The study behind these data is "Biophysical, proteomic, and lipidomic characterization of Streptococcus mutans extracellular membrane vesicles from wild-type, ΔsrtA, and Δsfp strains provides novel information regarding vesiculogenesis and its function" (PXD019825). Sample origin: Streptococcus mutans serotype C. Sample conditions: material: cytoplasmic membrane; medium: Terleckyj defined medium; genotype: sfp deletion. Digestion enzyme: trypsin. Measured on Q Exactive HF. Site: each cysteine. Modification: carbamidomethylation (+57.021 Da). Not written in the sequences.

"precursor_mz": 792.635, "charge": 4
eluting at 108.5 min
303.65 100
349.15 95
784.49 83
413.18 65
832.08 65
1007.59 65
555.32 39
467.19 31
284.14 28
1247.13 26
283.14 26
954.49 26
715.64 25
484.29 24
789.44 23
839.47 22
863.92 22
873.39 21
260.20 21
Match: SNFYYPWELQIWDEKDVDGNIASHIK
Est. probability: 0.90
Molecular formula: C147H207N35O44
Theoretical neutral mass: 3166.5036 Da
Matched intensity: 42%
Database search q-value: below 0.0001
Measured neutral mass: 3166.511 Da
Residues whose order the peaks leave open: S1-F3, P6-I11, W12-V17, G19-I21, S23-H24, I25-K26
Peak annotations: 349.15 = b3; 413.18 = internal-PWE; 555.32 = y5; 1247.13 = y21^2+; 954.49 = y9; 484.29 = y4; 839.47 = y8; 863.92 = y15^2+; 260.20 = y2